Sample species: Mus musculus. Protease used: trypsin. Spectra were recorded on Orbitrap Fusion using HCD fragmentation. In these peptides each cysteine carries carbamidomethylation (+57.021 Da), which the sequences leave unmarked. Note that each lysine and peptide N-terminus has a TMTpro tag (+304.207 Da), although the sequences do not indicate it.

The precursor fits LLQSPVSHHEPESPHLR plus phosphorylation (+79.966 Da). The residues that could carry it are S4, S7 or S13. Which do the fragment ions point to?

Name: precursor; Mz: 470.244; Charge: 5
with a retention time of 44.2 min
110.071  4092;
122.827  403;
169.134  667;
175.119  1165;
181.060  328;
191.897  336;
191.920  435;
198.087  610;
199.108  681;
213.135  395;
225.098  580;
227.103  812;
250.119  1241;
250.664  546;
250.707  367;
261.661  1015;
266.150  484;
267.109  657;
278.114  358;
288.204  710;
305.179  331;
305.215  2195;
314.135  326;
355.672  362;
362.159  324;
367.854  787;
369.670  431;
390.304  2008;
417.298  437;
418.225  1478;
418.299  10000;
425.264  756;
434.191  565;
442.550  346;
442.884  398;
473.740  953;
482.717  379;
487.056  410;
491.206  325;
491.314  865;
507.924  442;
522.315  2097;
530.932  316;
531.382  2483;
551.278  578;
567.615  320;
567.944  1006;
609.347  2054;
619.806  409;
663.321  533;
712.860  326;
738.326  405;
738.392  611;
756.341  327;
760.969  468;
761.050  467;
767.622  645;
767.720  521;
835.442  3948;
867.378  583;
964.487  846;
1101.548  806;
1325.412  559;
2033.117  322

The modification is assigned to S4: LLQS(+79.97)PVSHHEPESPHLR. It is S4, and not S7, that fits y11³⁺ at 442.550, y13³⁺ at 507.924 and y11²⁺ at 663.321. ion(s): y7²⁺ at 418.225, y5 at 609.347 and y7 at 835.442 | fits: S4 | does not fit: S13.

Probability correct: 99%
Assigned peaks: 110.07: immonium H, 175.12: y1, 199.11: int EP-CO, 213.14: y3²⁺, 225.10: int SH, 227.10: int EP, 261.66: y4²⁺, 267.11: int HE, 288.20: y2, 305.18: y5²⁺, 305.22: tag ion, 314.14: int PES, 362.16: int SHH, 367.85: y9³⁺, 390.30: a1, 418.23: y7²⁺, 418.30: b1, 425.26: y3, 442.55: y11³⁺, 442.88: y11³⁺ iso1, 473.74: y8-H2O²⁺, 507.92: y13³⁺, 522.32: y4, 531.38: b2, 551.28: y9²⁺, 609.35: y5, 619.81: y10²⁺, 663.32: y11²⁺, 712.86: y12²⁺, 738.39: y6, 835.44: y7, 964.49: y8, 1101.55: y9